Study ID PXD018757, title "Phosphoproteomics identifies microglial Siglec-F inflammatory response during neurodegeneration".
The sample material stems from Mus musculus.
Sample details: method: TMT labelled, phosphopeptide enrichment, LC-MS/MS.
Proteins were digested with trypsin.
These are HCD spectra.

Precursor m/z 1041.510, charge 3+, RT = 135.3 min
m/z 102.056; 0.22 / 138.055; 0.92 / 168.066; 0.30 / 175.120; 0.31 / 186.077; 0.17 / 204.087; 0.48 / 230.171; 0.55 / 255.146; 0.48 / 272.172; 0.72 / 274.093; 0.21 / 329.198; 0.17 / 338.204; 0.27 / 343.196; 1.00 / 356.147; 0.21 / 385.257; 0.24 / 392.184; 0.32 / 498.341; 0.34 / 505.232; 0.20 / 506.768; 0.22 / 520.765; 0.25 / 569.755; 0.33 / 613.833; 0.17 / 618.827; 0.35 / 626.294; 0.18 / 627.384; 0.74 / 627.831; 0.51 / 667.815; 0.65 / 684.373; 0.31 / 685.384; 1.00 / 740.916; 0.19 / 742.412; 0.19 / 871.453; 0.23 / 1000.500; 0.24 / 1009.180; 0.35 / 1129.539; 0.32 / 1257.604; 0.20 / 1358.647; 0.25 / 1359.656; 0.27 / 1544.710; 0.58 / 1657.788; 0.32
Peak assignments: 175.120 is y1 +R, 272.172 is y2 +P, 385.257 is y3 +L, 498.341 is y4 +I, 627.384 is y5 +E, 742.412 is y6 +D, 871.453 is y7 +E, 1000.500 is y8 +E, 1129.539 is y9 +E, 1257.604 is y10 +Q, 1358.647 is y11 +T, 1544.710 is y13 +GE, 1657.788 is y14 +L, 392.184 is b4++, 505.232 is b6++ +PE, 569.755 is b7++ +E, 626.294 is b8++ +L, 255.146 is y2-NH3, 685.384 is b4-H3PO4, 343.196 is b4-H3PO4++, 520.765 is b7-H3PO4++, 627.831 is b9-H3PO4++, 667.815 is b9-H2O++, 684.373 is b10-H3PO4++, 740.916 is b11-H3PO4++, 356.147 is int(PEE), 102.056 is immonium E, 230.171 is intact tag, 1359.656 is y11 M+1
Peptide matches:
* [TMT6plex]-ESRT[Phospho]PEELTILGETQEEEDEILPR, 0.85
* [TMT6plex]-ES[Phospho]RTPEELTILGETQEEEDEILPR, 0.15
Same sequence; the site is what is uncertain.
Matched intensity: 76%; Bond coverage: 17 of 23; From protein: H(+)/Cl(-) exchange transporter 6 (Clcn6, O35454); Location: 22-45